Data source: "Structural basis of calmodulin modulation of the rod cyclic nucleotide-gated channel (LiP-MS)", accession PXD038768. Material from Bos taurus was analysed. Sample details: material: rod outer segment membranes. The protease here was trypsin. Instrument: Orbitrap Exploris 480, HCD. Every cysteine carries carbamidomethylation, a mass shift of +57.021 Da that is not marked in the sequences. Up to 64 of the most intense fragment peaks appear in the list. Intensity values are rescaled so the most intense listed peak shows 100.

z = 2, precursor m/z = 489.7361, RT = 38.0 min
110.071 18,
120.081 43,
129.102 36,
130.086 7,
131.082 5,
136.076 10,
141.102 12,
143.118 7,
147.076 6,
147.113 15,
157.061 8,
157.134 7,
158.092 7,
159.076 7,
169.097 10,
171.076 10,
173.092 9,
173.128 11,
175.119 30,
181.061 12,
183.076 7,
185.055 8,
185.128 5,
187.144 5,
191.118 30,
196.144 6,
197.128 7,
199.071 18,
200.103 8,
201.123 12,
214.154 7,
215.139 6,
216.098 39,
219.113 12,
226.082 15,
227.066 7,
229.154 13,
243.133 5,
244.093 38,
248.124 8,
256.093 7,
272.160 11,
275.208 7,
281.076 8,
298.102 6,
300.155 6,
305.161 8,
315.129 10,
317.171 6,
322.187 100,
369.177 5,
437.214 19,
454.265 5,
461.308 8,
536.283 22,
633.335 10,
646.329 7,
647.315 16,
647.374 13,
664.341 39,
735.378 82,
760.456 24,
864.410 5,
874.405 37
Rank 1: NEAQVDFR
P(correct): 99%
Modifications: none
Elemental formula: C41H63N13O15
Intensity explained: 50%
Cleavages seen: 6 of 7
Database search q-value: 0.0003
Organism: Bos taurus
Neutral mass: 977.458 Da
Residues whose order the peaks leave open: N1-E2
Annotated peaks: [(120.081, "immonium F"), (158.092, "y1-NH3"), (175.119, "y1"), (200.103, "int. AQ"), (216.098, "a2"), (226.082, "b2-H2O"), (227.066, "b2-NH3"), (244.093, "b2"), (298.102, "b3-NH3"), (305.161, "y2-NH3"), (315.129, "b3"), (322.187, "y2"), (437.214, "y3"), (536.283, "y4"), (646.329, "y5-H2O"), (647.315, "y5-NH3"), (664.341, "y5"), (735.378, "y6")]